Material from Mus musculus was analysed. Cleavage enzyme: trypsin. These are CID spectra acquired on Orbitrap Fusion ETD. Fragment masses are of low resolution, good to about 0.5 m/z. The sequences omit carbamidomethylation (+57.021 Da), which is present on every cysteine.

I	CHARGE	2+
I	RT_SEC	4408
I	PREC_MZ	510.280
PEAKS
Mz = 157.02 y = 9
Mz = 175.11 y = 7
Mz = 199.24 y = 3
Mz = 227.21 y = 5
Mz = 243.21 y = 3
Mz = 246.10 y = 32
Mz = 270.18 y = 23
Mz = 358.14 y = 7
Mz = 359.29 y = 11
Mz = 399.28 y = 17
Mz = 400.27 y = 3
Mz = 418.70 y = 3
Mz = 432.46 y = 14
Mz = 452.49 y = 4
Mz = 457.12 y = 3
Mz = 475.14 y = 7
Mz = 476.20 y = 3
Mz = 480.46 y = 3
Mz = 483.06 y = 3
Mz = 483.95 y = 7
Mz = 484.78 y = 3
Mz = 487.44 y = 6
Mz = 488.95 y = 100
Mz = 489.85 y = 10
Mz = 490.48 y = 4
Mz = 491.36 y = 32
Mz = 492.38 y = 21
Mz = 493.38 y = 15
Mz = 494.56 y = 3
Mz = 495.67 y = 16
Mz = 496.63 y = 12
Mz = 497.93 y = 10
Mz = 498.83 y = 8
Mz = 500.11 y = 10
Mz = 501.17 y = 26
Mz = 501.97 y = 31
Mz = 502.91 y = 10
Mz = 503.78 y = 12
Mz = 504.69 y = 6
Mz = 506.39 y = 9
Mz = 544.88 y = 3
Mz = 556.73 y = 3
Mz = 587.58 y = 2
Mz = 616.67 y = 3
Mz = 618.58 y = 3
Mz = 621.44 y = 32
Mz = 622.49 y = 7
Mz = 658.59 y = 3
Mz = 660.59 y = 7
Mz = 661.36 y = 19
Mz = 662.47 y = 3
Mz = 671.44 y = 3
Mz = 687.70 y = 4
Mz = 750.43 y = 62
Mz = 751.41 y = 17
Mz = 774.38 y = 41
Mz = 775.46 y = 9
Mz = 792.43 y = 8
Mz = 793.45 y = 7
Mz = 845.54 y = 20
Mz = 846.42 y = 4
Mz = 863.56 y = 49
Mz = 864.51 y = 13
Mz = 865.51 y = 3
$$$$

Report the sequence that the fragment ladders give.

The neutral mass calculated from the precursor m/z 510.280 and charge 2+ is 1018.545 Da.

From the C-terminus, the y series, with water plus one proton (19.018) as its origin:
y1 175.11: +156.09 = R
y2 246.10: +70.99 = A
y3 359.29: +113.19 = L/I
y4 506.39: +147.10 = F
y5 621.44: +115.05 = D
y6 750.43: +128.99 = E
y7 863.56: +113.13 = L/I
MH+ exceeds the last y ion by 155.99, corresponding to a gap consistent with R, or G + V

Reading the b ions from the N-terminus, with a proton (1.007) as the start:
b? 157.02: +156.01 = a gap consistent with R, or G + V
b? 270.18: +113.16 = L/I
b? 399.28: +129.10 = E
b? 661.36: +262.08 = a gap consistent with D + F, or D + M(+15.99), or M + M, or V + Y
b? 774.38: +113.02 = L/I
b? 845.54: +71.16 = A
From the end of the b ladder to the whole peptide (MH+, less water): 156.00 = R

From these steps alone: <156.01>LEDFLAR. L = Leu or Ile.

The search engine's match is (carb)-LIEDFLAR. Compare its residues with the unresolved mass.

156.01 Da is (carb)-L, whose residues add up to 156.090.
Calculated mass 1018.545 Da; observed 1018.545 Da.

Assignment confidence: probable
Peak identities:
m/z 175.11: y1+
m/z 246.10: y2+
m/z 359.29: y3+
m/z 506.39: y4+
m/z 621.44: y5+
m/z 750.43: y6+
m/z 863.56: y7+
m/z 432.46: y7++
m/z 157.02: b1+
m/z 270.18: b2+
m/z 399.28: b3+
m/z 661.36: b5+
m/z 774.38: b6+
m/z 845.54: b7+
m/z 501.17: parent-H2O++
m/z 400.27: b3+ M+1
m/z 622.49: y5+ M+1
m/z 662.47: b5+ M+1
m/z 751.41: y6+ M+1
m/z 775.46: b6+ M+1
m/z 864.51: y7+ M+1